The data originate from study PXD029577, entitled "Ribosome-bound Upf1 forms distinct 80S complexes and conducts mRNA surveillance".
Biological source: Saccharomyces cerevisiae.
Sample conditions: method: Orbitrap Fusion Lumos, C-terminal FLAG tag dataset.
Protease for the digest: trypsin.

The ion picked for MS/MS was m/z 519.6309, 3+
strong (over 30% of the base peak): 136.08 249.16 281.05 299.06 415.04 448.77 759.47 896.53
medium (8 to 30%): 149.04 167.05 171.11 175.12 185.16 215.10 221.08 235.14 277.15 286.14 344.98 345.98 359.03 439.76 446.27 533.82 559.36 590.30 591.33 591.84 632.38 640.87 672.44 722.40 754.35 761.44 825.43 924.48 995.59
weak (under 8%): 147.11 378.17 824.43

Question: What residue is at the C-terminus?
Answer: Arginine, symbol R.

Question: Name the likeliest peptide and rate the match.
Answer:
- LYVDAVHSIIALSR	0.99

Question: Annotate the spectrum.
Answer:
175.12: y1
446.27: y4
559.36: y5
672.44: y6
759.47: y7
896.53: y8
448.77: y8++
995.59: y9
533.82: y10++
640.87: y12++
722.40: y13++
277.15: b2
591.84: b11++
439.76: y8-H2O++
249.16: a2
171.11: internal-AV
215.10: internal-VD
286.14: internal-VDA
378.17: internal-YVD
136.08: Y immonium

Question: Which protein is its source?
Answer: Nucleoporin NUP84 (NUP84, P52891), residues 522 to 535.

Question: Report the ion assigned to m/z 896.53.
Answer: m/z 896.53 is y8: the last 8 residues (HSIIALSR), charge 1+.